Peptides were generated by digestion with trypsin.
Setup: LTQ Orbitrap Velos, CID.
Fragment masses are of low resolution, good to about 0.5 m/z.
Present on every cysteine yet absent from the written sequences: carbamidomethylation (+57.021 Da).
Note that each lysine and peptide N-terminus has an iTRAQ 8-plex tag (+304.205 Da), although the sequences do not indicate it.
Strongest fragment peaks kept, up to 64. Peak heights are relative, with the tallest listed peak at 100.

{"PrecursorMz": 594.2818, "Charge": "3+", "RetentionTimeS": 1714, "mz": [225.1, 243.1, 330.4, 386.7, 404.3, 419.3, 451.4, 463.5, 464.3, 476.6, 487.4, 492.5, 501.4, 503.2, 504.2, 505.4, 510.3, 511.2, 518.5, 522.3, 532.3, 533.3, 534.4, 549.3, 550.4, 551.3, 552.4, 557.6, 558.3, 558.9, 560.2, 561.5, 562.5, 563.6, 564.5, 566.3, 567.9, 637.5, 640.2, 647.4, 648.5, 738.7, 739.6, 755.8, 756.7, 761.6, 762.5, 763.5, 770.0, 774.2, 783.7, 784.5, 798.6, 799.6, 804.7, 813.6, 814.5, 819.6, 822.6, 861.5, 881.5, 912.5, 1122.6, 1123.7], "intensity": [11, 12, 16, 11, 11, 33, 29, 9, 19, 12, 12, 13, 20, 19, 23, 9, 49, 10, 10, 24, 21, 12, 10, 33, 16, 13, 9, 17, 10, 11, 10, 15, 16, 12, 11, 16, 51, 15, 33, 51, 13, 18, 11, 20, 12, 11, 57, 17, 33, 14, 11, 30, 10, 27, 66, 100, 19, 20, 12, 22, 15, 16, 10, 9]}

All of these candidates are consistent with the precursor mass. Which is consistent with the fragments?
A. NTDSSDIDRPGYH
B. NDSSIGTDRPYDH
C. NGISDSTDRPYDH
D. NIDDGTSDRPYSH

Answer: D
Matching b and y ions: 2 for A, 4 for B, 4 for C and 16 for D.

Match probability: 99%
Fragment ions:
ion	m/z
b12(2+)	813.6
b12-H2O(2+)	804.7
b4	762.5
b3	647.4
y10(2+)	567.9
y9(2+)	510.3
b11(2+)	770.0
b9(2+)	640.2
b1	419.3
b7(2+)	504.2
y7	861.5
b2	532.3
b5	819.6
y4	503.2
b4 13C	763.5
y5(2+)	330.4
b3 13C	648.5
y2	243.1
y2-H2O	225.1
b8	1122.6